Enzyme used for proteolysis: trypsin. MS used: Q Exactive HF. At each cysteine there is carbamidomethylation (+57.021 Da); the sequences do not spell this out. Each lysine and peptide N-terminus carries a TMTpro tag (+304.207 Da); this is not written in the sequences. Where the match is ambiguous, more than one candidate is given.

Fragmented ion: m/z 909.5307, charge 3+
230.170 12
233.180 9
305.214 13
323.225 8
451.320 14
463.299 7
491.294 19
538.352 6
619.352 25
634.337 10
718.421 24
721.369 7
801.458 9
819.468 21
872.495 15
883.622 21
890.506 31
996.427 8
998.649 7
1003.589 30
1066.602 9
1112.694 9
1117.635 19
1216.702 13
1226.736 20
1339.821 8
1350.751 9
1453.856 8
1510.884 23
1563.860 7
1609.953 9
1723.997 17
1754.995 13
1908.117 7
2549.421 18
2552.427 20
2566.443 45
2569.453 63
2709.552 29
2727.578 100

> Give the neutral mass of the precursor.
2725.570 Da, from (m/z − 1.00728) × 3.

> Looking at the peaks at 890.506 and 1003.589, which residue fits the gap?
Subtraction gives 113.083, which matches the residue mass of leucine or isoleucine (L/I) (113.084).

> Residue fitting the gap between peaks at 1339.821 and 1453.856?
They sit 114.035 apart, and that matches asparagine (N) (residue mass 114.043).

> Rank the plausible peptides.
1. WQVTAINVGNINNDKK [secure]

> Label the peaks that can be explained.
451.320 y1 +K, 883.622 y2 +K, 998.649 y3 +D, 1112.694 y4 +N, 1226.736 y5 +N, 1339.821 y6 +I, 1453.856 y7 +N, 1510.884 y8 +G, 1609.953 y9 +V, 1723.997 y10 +N, 1908.117 y12 +AI, 491.294 b1 +W, 619.352 b2 +Q, 718.421 b3 +V, 819.468 b4 +T, 890.506 b5 +A, 1003.589 b6 +I, 1117.635 b7 +N, 1216.702 b8 +V, 801.458 b4-18, 872.495 b5-18, 463.299 a1, 305.214 whole tag

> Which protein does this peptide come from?
Glutamate receptor 2 (Gria2, P19491), residues 173 to 188.

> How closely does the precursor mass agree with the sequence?
Calc. m/z 909.5305, error +0.2 ppm.

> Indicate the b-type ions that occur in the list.
b1, b2, b3, b4, b5, b6, b7 and b8.

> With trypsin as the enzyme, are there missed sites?
Uncut after K15; total 1.